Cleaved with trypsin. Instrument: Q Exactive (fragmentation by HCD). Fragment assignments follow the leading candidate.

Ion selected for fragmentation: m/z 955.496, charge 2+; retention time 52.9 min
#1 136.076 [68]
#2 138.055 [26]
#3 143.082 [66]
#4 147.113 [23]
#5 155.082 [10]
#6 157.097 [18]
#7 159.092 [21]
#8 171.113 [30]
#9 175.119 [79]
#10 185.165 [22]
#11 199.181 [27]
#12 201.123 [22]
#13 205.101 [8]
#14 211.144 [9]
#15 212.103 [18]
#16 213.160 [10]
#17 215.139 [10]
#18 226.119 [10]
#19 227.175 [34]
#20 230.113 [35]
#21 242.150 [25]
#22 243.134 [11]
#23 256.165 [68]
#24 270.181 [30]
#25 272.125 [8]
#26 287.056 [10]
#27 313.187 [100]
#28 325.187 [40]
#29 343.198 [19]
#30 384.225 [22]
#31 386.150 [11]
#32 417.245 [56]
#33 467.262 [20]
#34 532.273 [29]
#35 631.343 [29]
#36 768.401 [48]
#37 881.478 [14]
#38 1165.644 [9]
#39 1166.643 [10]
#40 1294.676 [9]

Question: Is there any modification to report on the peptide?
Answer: Yes, this peptide has carbamylation on the N-terminus.

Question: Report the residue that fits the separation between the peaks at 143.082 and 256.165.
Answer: For a gap of 113.083, the match is leucine or isoleucine (L/I), with residue mass 113.084.

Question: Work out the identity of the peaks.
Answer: 143.082 b1; 171.113 internal LG; 175.119 y1; 199.181 internal LL-CO; 212.103 internal GAT-H2O; 215.139 internal LE-CO; 227.175 internal LL; 230.113 internal GAT; 242.150 internal LGA; 243.134 internal LE; 256.165 b2; 313.187 b3; 343.198 internal LGAT; 384.225 b4; 417.245 y3; 467.262 b5-H2O; 532.273 y4; 631.343 y5; 768.401 y6; 881.478 y7; 1165.644 y10; 1166.643 y10 isotope; 1294.676 y11

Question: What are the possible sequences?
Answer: (+43.01)-VLGATMENGLLHVDLER
Estimated confidence: fairly high, 90%

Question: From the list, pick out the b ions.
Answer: b1, b2, b3 and b4.

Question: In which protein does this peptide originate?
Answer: Heat-shock protein Hsp20 (EAY46_12235, A0ABR9Z5V0), residues 107 to 123; it is shared, with other genes numbering 1.

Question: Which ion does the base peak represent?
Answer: Peak at m/z 313.187, assigned b3: the first 3 residues (VLG), charge 1+.

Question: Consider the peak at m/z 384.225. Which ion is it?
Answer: m/z 384.225 is labelled b4, which refers to the first 4 residues (VLGA), charge 1+.